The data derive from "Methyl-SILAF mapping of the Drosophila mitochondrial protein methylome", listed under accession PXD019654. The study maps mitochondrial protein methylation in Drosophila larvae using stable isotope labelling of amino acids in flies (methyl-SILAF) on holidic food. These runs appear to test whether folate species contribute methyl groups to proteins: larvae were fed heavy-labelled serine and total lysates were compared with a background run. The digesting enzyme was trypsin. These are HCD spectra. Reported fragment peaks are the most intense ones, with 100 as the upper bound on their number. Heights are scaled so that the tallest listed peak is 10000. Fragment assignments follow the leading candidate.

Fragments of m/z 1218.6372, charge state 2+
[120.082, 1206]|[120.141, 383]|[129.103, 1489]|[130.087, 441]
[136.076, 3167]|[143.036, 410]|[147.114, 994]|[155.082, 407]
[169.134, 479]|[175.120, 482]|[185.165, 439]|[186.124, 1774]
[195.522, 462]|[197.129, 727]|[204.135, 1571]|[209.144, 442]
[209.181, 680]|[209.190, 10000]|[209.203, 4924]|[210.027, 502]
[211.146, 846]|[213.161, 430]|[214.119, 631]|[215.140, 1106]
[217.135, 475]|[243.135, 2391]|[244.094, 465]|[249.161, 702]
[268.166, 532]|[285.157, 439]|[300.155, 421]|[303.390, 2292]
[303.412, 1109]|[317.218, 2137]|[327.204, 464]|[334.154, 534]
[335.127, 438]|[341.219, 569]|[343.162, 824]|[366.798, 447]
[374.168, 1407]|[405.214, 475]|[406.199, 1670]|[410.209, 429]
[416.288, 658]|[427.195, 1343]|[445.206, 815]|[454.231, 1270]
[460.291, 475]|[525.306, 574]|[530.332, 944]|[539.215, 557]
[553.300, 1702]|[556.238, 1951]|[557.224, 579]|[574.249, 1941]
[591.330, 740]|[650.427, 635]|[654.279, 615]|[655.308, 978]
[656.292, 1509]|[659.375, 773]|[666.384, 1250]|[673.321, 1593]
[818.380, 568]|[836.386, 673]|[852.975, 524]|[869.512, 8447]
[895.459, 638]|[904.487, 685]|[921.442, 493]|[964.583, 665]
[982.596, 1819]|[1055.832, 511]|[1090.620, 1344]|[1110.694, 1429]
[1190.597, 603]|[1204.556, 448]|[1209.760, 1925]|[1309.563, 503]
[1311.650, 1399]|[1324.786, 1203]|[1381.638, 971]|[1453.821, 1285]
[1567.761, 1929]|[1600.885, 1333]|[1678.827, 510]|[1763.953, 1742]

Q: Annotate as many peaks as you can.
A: 147.114 [y1]; 204.135 [y2]; 317.218 [y3]; 416.288 [y4]; 530.332 [y5]; 659.375 [y6]; 869.512 [y8]; 982.596 [y9]; 1110.694 [y10]; 1209.760 [y11]; 1324.786 [y12]; 1453.821 [y13]; 1600.885 [y14]; 1763.953 [y15]; 374.168 [b4]; 445.206 [b5]; 574.249 [b6]; 673.321 [b7]; 836.386 [b8]; 1567.761 [b14]; 129.103 [y1-H2O]; 130.087 [y1-NH3]; 186.124 [y2-H2O]; 964.583 [y9-H2O]; 427.195 [b5-H2O]; 556.238 [b6-H2O]; 557.224 [b6-NH3]; 655.308 [b7-H2O]; 656.292 [b7-NH3]; 1309.563 [b12-NH3]; 185.165 [internal VL-CO]; 211.146 [internal IP]; 213.161 [internal VL]; 214.119 [internal NV]; 215.140 [internal IE-CO]; 243.135 [internal IE]; 244.094 [internal EN]; 300.155 [internal AEV]; 327.204 [internal NVL]; 343.162 [internal ENV]; 410.209 [internal VYF]; 454.231 [internal PIEN]; 553.300 [internal PIENV]; 666.384 [internal PIENVL]; 120.082 [imm F]; 136.076 [imm Y]

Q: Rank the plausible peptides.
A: ASNTAEVYFEDVKIPIENVLGK [99%]